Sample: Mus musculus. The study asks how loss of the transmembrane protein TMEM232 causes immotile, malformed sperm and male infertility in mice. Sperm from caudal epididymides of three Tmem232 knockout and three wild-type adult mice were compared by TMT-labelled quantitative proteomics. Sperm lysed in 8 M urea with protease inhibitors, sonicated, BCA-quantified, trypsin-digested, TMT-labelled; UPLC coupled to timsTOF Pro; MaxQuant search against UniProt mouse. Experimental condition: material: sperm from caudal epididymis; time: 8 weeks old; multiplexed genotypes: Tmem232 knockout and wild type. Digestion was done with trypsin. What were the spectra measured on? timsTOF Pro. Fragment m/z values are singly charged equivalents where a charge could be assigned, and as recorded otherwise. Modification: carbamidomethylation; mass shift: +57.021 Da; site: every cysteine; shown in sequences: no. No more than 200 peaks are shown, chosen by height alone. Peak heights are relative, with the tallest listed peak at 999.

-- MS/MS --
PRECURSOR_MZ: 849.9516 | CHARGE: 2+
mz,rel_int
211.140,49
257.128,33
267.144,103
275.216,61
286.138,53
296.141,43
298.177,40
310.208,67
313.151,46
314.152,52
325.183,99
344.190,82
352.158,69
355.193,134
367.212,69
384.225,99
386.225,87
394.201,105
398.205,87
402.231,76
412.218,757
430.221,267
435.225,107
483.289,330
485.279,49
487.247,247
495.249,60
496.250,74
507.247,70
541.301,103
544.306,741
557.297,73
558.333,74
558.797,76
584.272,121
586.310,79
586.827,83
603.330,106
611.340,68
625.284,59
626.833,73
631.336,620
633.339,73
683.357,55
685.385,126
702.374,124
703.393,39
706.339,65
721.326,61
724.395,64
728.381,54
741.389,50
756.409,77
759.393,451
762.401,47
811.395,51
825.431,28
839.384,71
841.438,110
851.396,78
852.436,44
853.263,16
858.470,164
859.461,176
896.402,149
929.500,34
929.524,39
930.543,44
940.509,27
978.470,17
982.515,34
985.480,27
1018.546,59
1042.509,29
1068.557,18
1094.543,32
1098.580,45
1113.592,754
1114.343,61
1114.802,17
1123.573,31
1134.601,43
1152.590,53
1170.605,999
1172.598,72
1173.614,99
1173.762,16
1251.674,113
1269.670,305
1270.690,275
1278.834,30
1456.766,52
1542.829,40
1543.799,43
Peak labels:
313.151 b4-H2O
355.193 int PSAV
402.231 a5
412.218 b5-H2O
430.221 b5
544.306 y5
557.297 y12++
586.310 b7
626.833 y14-NH3++
631.336 y6
683.357 b8
702.374 y7
728.381 y16++
741.389 y8-H2O
759.393 y8
841.438 b10
858.470 y9
929.500 y10
940.509 b11
1068.557 b13
1113.592 y12
1152.590 y13-H2O
1170.605 y13
1251.674 y14-H2O
1269.670 y14
1542.829 y17
Likeliest peptide: GVSSVVGPSAVGASPGDKK
Reliability: confident, 99%
Alternatives: nothing close
Calculated mass: 1697.8948 Da
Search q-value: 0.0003
Stretches of unproven order: G1-V2, S4-V5, P15-K19